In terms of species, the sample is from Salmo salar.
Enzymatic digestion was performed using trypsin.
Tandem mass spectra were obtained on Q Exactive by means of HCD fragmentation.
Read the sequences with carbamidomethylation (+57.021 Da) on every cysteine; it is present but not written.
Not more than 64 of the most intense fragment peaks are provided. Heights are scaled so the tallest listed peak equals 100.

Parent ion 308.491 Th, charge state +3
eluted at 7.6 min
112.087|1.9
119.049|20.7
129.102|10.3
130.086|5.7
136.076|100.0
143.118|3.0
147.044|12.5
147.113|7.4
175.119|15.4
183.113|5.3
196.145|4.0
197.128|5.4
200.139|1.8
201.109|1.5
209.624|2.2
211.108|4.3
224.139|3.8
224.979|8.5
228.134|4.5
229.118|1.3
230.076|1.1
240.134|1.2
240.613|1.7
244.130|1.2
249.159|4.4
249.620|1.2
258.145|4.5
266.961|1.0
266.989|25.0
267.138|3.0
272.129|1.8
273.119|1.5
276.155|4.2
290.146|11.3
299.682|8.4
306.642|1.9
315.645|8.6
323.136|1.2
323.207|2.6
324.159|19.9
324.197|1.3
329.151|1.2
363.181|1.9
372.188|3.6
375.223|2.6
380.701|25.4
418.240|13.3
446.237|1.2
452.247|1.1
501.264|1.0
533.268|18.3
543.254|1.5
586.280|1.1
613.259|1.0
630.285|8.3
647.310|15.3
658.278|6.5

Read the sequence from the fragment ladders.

For precursor m/z 308.491 and charge 3+: neutral mass 922.451 Da.

The y-ion series, read from the C-terminus, with a start of 19.018 (water plus a proton):
y1 175.119: +156.101 = R
y2 290.146: +115.027 = D
y3 418.240: +128.094 = K
y4 533.268: +115.028 = D
y5 647.310: +114.042 = N
From the last y ion to the whole peptide (MH+): 276.15 = perhaps L/I + Y (order unknown)

Combined: {276.15}NDKDR. These steps give only the mass of each gap.

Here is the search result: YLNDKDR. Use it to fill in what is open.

- YL: calculated 276.147, observed 276.15
The peptide's calculated mass is 922.451 Da.

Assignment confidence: 0.99
Assignments: Imm-R-NH3 (112.087) | Imm-Y (136.076) | y1 (175.119) | int(LN-CO) (200.139) | y3-NH3++ (201.109) | y3++ (209.624) | int(LN) (228.134) | int(ND) (230.076) | int(DK) (244.130) | a2 (249.159) | y4++ (267.138) | y2-NH3 (273.119) | y2 (290.146) | y5-NH3++ (315.645) | y5++ (324.159) | y6-NH3++ (372.188) | y6++ (380.701) | y3 (418.240) | y4 (533.268) | y5-NH3 (630.285) | y5 (647.310)